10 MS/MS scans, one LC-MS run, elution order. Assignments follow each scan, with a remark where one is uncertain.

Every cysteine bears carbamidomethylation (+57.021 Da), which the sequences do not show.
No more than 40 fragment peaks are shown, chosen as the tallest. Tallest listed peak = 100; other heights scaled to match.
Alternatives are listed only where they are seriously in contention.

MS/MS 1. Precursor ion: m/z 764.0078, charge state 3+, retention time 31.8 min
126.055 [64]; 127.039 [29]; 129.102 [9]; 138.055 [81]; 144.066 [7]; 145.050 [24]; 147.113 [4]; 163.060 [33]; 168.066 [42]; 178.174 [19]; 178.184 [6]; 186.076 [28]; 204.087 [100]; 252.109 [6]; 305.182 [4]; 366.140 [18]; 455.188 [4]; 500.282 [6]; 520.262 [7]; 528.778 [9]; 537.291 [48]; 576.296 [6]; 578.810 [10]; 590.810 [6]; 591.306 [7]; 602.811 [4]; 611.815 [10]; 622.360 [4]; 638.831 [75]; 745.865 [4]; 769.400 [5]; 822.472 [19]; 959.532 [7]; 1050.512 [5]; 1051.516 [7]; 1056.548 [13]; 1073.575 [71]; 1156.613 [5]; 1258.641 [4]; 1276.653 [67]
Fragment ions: 129.102 (y1-H2O) | 138.055 (oxonium HexNAc fragment) | 144.066 (oxonium HexNAc fragment) | 147.113 (y1) | 168.066 (oxonium HexNAc-2H2O) | 186.076 (oxonium HexNAc-H2O) | 204.087 (oxonium HexNAc) | 252.109 (b2) | 305.182 (y3) | 366.140 (oxonium HexHexNAc) | 537.291 (Y0 2+) | 622.360 (y6) | 638.831 (Y1 2+) | 769.400 (b7) | 822.472 (y8) | 959.532 (y9) | 1073.575 (Y0) | 1276.653 (Y1)
Proposed sequence: N[Glycan:HexNAc2Hex5]HSLAFVGTK [90%]
Modifications: an N-glycan of composition HexNAc2Hex5 on N1

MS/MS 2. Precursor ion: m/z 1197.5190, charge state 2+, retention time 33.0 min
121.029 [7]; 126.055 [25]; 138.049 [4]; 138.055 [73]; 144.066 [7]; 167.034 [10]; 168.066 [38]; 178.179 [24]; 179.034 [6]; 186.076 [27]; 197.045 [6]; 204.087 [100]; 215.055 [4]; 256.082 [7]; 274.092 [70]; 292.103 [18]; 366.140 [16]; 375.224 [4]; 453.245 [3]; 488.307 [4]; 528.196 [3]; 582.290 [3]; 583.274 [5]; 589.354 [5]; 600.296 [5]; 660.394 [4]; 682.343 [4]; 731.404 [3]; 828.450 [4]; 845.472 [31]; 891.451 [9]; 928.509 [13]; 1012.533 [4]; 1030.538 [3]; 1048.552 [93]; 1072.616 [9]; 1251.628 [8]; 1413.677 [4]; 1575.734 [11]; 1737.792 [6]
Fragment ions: 138.055 (oxonium HexNAc fragment) | 144.066 (oxonium HexNAc fragment) | 168.066 (oxonium HexNAc-2H2O) | 186.076 (oxonium HexNAc-H2O) | 204.087 (oxonium HexNAc) | 274.092 (oxonium NeuAc-H2O) | 292.103 (oxonium NeuAc) | 366.140 (oxonium HexHexNAc) | 375.224 (y3) | 453.245 (b5-H2O) | 488.307 (y4) | 528.196 (oxonium Hex2HexNAc) | 582.290 (b6-H2O) | 583.274 (b6-NH3) | 589.354 (y5) | 600.296 (b6) | 660.394 (y6) | 682.343 (b7-NH3) | 845.472 (Y0) | 1048.552 (Y1) | 1251.628 (Y2) | 1413.677 (Y3) | 1575.734 (Y4) | 1737.792 (Y5)
Proposed sequence: AN[Glycan:HexNAc3Hex4NeuAc1]ATIEVK [90%]
Modifications: an N-glycan of composition HexNAc3Hex4NeuAc1 on N2

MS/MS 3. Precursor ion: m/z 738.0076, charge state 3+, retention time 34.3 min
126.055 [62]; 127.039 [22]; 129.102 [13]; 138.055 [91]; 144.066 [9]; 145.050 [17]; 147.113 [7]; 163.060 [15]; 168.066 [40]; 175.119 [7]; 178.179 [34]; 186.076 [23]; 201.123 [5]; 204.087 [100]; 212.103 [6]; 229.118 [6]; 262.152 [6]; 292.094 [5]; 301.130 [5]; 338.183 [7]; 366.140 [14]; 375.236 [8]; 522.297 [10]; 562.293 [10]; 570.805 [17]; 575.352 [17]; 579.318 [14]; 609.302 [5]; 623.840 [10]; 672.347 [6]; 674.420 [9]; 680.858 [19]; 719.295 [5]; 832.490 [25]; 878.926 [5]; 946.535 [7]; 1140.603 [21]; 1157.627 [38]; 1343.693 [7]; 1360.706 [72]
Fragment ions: 138.055 (oxonium HexNAc fragment) | 144.066 (oxonium HexNAc fragment) | 168.066 (oxonium HexNAc-2H2O) | 175.119 (y1) | 186.076 (oxonium HexNAc-H2O) | 201.123 (internal TV) | 204.087 (oxonium HexNAc) | 212.103 (b2) | 262.152 (y2) | 366.140 (oxonium HexHexNAc) | 375.236 (y3) | 522.297 (y10 2+) | 575.352 (y5) | 579.318 (Y0 2+) | 674.420 (y6) | 680.858 (Y1 2+) | 832.490 (y8) | 946.535 (y9) | 1157.627 (Y0) | 1360.706 (Y1)
Proposed sequence: NPN[Glycan:HexNAc2Hex4]GTVTVISR [90%]
Modifications: an N-glycan of composition HexNAc2Hex4 on N3

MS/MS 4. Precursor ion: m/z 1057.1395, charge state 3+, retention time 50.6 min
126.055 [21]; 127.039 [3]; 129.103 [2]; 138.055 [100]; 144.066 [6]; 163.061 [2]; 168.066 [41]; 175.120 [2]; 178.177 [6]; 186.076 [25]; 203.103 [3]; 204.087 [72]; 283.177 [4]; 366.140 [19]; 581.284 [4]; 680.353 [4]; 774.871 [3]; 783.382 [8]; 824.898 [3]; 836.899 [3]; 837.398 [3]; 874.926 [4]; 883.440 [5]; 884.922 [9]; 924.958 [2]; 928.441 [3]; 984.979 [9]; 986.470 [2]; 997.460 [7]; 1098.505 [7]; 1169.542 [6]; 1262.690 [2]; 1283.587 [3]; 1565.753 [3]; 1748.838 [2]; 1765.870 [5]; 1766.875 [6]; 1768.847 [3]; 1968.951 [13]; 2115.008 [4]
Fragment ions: 138.055 (oxonium HexNAc fragment) | 144.066 (oxonium HexNAc fragment) | 168.066 (oxonium HexNAc-2H2O) | 175.120 (y1) | 186.076 (oxonium HexNAc-H2O) | 204.087 (oxonium HexNAc) | 283.177 (internal PGK) | 366.140 (oxonium HexHexNAc) | 581.284 (y4) | 680.353 (y5) | 774.871 (y14-NH3 2+) | 783.382 (y14 2+) | 883.440 (Y0 2+) | 984.979 (Y1 2+) | 997.460 (y8) | 1098.505 (y9) | 1169.542 (y10) | 1283.587 (y11) | 1565.753 (y14) | 1765.870 (Y0) | 1766.875 (Y0 isotope) | 1968.951 (Y1) | 2115.008 (Y1+Fuc)
Proposed sequence: ISPGKNATGMEVGWYR with an N-glycan of about 1404 Da, composition not settled [90%]

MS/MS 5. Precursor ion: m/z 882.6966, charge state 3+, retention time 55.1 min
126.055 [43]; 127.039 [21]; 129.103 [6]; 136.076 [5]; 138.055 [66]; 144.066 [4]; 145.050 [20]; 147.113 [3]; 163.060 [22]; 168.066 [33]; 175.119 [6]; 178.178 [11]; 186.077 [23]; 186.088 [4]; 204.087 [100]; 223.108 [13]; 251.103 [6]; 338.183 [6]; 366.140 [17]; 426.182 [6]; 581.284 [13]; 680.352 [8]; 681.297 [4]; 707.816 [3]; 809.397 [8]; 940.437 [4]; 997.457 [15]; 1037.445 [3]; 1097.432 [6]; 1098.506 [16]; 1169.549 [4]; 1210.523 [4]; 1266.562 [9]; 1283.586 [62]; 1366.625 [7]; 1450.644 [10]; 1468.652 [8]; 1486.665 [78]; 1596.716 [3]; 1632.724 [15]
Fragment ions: 136.076 (immonium Y) | 138.055 (oxonium HexNAc fragment) | 144.066 (oxonium HexNAc fragment) | 168.066 (oxonium HexNAc-2H2O) | 175.119 (y1) | 186.077 (oxonium HexNAc-H2O) | 186.088 (b2) | 204.087 (oxonium HexNAc) | 338.183 (y2) | 366.140 (oxonium HexHexNAc) | 581.284 (y4) | 680.352 (y5) | 809.397 (y6) | 940.437 (y7) | 997.457 (y8) | 1098.506 (y9) | 1169.549 (y10) | 1283.586 (Y0) | 1486.665 (Y1) | 1632.724 (Y1+Fuc)
Proposed sequence: N[Glycan:HexNAc2Hex5Fuc1]ATGMEVGWYR [90%]
Modifications: an N-glycan of composition HexNAc2Hex5Fuc1 on N1

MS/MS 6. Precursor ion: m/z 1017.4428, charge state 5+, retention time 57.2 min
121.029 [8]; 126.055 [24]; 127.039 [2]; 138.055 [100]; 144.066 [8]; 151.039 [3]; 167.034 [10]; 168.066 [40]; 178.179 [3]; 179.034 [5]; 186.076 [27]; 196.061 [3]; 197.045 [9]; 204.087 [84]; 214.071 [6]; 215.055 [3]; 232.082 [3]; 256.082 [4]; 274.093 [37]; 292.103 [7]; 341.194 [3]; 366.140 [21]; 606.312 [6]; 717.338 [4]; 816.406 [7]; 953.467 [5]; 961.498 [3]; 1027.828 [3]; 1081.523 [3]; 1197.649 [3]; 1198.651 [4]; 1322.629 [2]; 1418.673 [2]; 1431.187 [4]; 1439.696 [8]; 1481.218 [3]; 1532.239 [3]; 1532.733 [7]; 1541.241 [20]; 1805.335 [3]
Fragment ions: 138.055 (oxonium HexNAc fragment) | 144.066 (oxonium HexNAc fragment) | 168.066 (oxonium HexNAc-2H2O) | 186.076 (oxonium HexNAc-H2O) | 204.087 (oxonium HexNAc) | 274.093 (oxonium NeuAc-H2O) | 292.103 (oxonium NeuAc) | 341.194 (y3) | 366.140 (oxonium HexHexNAc) | 606.312 (y5) | 717.338 (b6) | 816.406 (b7) | 953.467 (b8) | 961.498 (y8) | 1027.828 (Y1 3+) | 1081.523 (b10) | 1322.629 (y11) | 1439.696 (Y0 2+) | 1541.241 (Y1 2+)
Proposed sequence: VFFGEHVHGATINFTMENQIHQHGK carrying about 2205 Da of N-glycan of unsettled composition [90%]

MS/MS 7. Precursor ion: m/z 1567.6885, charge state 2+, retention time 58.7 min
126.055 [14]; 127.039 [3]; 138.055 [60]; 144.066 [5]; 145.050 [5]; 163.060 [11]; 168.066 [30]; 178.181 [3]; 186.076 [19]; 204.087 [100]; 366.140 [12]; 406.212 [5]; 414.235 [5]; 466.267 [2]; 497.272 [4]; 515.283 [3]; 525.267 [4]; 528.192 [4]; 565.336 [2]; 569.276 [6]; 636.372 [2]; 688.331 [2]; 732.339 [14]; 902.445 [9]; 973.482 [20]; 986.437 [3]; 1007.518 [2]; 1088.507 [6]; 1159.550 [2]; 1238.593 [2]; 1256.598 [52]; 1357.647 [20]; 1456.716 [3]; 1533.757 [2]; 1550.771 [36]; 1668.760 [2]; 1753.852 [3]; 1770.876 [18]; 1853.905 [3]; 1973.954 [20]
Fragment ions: 138.055 (oxonium HexNAc fragment) | 144.066 (oxonium HexNAc fragment) | 168.066 (oxonium HexNAc-2H2O) | 186.076 (oxonium HexNAc-H2O) | 204.087 (oxonium HexNAc) | 366.140 (oxonium HexHexNAc) | 406.212 (y3) | 414.235 (b4) | 497.272 (b5-H2O) | 515.283 (b5) | 525.267 (internal PADAGI) | 528.192 (oxonium Hex2HexNAc) | 569.276 (y4) | 732.339 (y5) | 902.445 (y7) | 973.482 (y8) | 1088.507 (y9) | 1159.550 (y10) | 1238.593 (y11-H2O) | 1256.598 (y11) | 1357.647 (y12) | 1456.716 (y13) | 1770.876 (Y0) | 1973.954 (Y1)
Proposed sequence: ISNVTPADAGIYYCVK carrying about 1362 Da of N-glycan of unsettled composition, taking the precursor as the M+1 isotope peak [90%]

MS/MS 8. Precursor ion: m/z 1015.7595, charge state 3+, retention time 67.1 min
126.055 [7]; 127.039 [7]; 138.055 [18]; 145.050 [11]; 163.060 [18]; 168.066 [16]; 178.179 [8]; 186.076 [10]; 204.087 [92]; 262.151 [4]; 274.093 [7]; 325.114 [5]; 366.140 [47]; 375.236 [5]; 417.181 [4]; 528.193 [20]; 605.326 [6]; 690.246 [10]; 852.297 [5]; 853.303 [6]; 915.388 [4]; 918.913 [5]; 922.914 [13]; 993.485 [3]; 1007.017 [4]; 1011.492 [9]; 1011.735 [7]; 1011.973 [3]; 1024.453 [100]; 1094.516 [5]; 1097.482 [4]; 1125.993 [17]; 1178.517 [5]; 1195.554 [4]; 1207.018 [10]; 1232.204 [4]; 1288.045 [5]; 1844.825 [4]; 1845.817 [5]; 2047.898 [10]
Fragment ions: 138.055 (oxonium HexNAc fragment) | 168.066 (oxonium HexNAc-2H2O) | 186.076 (oxonium HexNAc-H2O) | 204.087 (oxonium HexNAc) | 262.151 (y2) | 366.140 (oxonium HexHexNAc) | 375.236 (y3) | 417.181 (b4) | 528.193 (oxonium Hex2HexNAc) | 605.326 (y5) | 922.914 (Y0 2+) | 1024.453 (Y1 2+) | 1094.516 (y9) | 1097.482 (Y1+Fuc 2+) | 1125.993 (Y2 2+) | 1207.018 (Y3 2+) | 1288.045 (Y4 2+) | 1844.825 (Y0) | 1845.817 (Y0 isotope) | 2047.898 (Y1)
Proposed sequence: DAMVGNYTCEVTELSR, glycosylated (about 1200 Da of glycan, composition uncertain) [90%]

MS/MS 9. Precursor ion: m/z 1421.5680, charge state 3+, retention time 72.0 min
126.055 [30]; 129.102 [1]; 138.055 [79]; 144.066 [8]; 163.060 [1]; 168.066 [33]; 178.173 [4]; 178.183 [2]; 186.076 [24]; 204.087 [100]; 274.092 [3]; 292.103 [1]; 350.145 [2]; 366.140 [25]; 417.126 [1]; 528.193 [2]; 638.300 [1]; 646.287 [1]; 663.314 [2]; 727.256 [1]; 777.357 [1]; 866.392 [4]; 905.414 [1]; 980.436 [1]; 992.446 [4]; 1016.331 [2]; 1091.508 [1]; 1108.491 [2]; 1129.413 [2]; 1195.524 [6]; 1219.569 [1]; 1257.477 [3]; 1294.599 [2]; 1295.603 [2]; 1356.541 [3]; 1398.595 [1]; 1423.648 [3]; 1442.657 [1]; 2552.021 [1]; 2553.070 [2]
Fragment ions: none
Proposed sequence: not identified

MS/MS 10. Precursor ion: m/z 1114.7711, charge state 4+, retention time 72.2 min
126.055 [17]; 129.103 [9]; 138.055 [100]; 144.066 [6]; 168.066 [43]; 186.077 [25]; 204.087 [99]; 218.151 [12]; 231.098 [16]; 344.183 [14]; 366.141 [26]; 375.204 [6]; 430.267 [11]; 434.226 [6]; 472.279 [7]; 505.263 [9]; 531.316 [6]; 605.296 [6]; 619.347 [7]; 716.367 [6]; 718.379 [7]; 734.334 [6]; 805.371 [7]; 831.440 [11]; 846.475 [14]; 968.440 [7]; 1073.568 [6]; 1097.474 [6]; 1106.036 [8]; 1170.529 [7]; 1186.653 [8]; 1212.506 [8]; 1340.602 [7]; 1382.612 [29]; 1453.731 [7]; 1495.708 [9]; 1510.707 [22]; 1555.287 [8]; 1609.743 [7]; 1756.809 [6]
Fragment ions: none
Proposed sequence: unknown

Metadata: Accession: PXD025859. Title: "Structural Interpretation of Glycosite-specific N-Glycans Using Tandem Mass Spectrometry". The study develops StrucGP, an algorithm for interpreting site-specific N-glycan structures on intact glycopeptides from tandem mass spectra. Intact glycopeptides from mouse brain, Drosophila cells and a mixture of four standard glycoproteins were analysed, using different combinations of desalting and enrichment columns and exoglycosidase digestions (sialidase, fucosidase, hexosaminidase, galactosidase) to validate the structure assignments. Conditions of this sample: organism: Mus musculus; material: brain; treatment: hexosaminidase. Digest: trypsin. Fragmentation by HCD; spectra measured on Orbitrap Fusion Lumos.